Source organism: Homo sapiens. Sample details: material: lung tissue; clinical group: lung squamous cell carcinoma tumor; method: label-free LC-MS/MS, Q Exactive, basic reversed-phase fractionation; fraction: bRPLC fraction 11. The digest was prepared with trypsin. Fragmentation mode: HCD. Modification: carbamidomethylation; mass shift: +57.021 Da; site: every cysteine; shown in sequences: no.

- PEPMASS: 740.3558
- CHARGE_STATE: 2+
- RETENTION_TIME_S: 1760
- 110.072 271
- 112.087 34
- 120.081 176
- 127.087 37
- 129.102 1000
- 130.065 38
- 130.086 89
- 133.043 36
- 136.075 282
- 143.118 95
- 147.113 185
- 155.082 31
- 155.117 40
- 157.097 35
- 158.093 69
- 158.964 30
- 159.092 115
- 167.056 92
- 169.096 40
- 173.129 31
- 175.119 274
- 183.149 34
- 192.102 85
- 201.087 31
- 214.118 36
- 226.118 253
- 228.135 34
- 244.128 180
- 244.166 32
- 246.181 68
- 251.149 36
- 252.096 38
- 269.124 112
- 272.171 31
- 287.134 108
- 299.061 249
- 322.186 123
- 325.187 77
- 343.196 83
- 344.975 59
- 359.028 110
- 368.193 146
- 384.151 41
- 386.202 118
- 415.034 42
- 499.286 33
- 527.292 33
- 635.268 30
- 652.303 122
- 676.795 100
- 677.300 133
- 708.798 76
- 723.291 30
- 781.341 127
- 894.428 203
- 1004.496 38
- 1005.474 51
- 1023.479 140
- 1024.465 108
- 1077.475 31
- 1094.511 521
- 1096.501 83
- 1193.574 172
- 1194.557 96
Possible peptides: {"[Carbamyl]-DKVAELENSEFR": "99%"}
Elemental formula: C62H98N18O24
Calculated monoisotopic mass: 1478.7001 Da
Backbone bonds with an ion: 8 of 11
Species: Homo sapiens
Peak labels: immonium R-17 = 112.087; immonium F = 120.081; y1-17 = 158.093; y1 = 175.119; b2-18 = 269.124; b2 = 287.134; y2 = 322.186; b3-18 = 368.193; b3 = 386.202; y5 = 652.303; y6 = 781.341; y7 = 894.428; y8 = 1023.479; y9-17 = 1077.475; y9 = 1094.511; y10 = 1193.574